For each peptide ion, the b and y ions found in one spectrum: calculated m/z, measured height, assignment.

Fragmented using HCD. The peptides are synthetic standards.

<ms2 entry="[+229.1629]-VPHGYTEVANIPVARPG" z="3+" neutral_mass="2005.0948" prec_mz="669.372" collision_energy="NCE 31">
<Mz>173.09 282.18 298.68 310.69 329.19 329.24 392.22 400.23 426.29 442.75 499.30 507.27 556.80 563.35 592.32 596.35 620.37 649.34 705.88 709.44 783.44 823.48 884.48 894.52 993.58 1013.53 1112.59 1122.63 1183.63 1223.67 1297.67 1410.76</Mz>
<RelativeIntensity>2 9 12 22 2 8 13 4 2 13 4 70 43 11 38 100 5 39 10 8 5 20 2 22 8 3 1 4 2 4 3 1</RelativeIntensity>
<label>"y2" "b3++" "y6++" "b4++" "y3" "b1" "b5++" "y4" "b2" "b6++" "y5" "b7++" "b8++" "b3" "b9++" "y6" "b4" "b10++" "b11++" "y7" "b5" "y8" "b6" "y9" "y10" "b7" "b8" "y11" "b9" "y12" "b10" "b11"</label>
</ms2>

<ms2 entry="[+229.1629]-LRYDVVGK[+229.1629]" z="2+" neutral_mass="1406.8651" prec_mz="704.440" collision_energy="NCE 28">
<Mz>343.25 376.28 389.23 433.30 499.36 532.37 533.32 631.43 662.42 746.46 777.45 876.51 909.52 975.58 1032.60 1065.63</Mz>
<RelativeIntensity>13 29 6 40 21 24 10 65 4 13 100 13 27 10 14 6</RelativeIntensity>
<label>"b1" "y1" "b4++" "y2" "b2" "y3" "y7++" "y4" "b3" "y5" "b4" "b5" "y6" "b6" "b7" "y7"</label>
</ms2>

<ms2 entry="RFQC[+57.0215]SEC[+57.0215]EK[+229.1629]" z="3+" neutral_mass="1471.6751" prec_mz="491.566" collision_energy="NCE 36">
<Mz>216.62 304.18 333.18 376.28 432.24 505.32 592.27 665.35 679.30 794.39 808.34</Mz>
<RelativeIntensity>6 19 5 100 38 70 22 60 18 9 31</RelativeIntensity>
<label>"b3++" "b2" "y3++" "y1" "b3" "y2" "b4" "y3" "b5" "y4" "b6"</label>
</ms2>